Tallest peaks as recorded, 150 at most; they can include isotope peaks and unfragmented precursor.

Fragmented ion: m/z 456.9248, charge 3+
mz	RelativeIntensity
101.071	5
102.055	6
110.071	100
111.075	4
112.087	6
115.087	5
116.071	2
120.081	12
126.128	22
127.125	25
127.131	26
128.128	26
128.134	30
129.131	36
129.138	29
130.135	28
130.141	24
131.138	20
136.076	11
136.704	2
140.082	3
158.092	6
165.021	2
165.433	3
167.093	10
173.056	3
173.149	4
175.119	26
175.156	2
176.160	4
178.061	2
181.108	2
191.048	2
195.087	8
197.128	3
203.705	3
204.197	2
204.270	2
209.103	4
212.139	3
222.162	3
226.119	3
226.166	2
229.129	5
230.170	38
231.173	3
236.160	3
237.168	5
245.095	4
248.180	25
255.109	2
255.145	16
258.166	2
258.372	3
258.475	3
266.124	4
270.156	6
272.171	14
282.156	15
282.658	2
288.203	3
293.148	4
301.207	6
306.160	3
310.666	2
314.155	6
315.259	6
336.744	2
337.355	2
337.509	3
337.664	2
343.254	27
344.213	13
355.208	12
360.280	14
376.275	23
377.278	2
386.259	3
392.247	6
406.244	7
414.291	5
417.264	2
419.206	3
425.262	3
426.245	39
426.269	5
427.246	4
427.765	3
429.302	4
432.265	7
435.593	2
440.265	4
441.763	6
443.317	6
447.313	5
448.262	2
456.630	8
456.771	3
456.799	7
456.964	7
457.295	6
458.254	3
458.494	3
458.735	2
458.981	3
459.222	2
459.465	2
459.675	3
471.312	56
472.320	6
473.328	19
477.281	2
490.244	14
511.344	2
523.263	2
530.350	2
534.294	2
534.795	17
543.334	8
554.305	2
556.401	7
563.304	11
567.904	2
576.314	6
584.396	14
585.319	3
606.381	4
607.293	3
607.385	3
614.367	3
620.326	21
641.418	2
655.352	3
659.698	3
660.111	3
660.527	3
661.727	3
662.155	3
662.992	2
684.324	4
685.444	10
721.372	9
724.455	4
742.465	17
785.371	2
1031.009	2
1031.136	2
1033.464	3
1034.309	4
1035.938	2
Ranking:
#1 [TMT6plex]-LQLTGHAM[Oxidation]PR (99%)
Chemical formula: C56[13C]4H102N17[15N]O16S; Calculated monoisotopic mass: 1367.7546 Da; Mass error: -1.5 ppm; Share of listed intensity explained: 62%; Bond coverage: 9 of 9; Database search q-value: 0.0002; Source protein: Stromal interaction molecule 1 (Stim1, P70302); Residues: 157-166; Protein's organism: Mus musculus; Neutral mass: 1367.753 Da
Fragment annotation: 110.07 Imm-H; 471.31 b2; 426.25 y4-64; 230.17 whole tag; 129.13 reporter ion; 128.13 reporter ion; 129.14 reporter ion; 130.14 reporter ion; 343.25 b1; 127.13 reporter ion; 128.13 reporter ion; 175.12 y1; 127.13 reporter ion; 130.14 reporter ion; 126.13 reporter ion; 620.33 y6-64; 131.14 reporter ion; 742.47 b5; 255.15 y2-17; 282.16 y5-64(2+); 272.17 y2; 490.24 y4; 584.40 b3; 355.21 y3-64; 563.30 y5-64; 685.44 b4; 721.37 y7-64; 556.40 a3; 472.32 b2 iso1; 158.09 y1-17; 443.32 a2; 315.26 a1; 314.16 y5(2+); 112.09 Imm-R-17; 101.07 Imm-Q; 724.46 b5-18; 427.25 y4-64 iso1; 111.08 Imm-H iso1; 440.27 b6(2+); 266.12 internal GHA; 684.32 y6; 419.21 y3; 231.17 whole tag iso1; 435.59 precursor-64(3+); 282.66 y5-64(2+) iso1; 785.37 y7

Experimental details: Sampled organism(s): Mus musculus. Conditions of this sample: material: primary lung fibroblasts; tmt channels: control, hypoosmotic, hyperosmotic, low temperature, high temperature (duplicates) mixed in one run. Proteins were digested with trypsin. How were the spectra acquired? On Q Exactive, using HCD.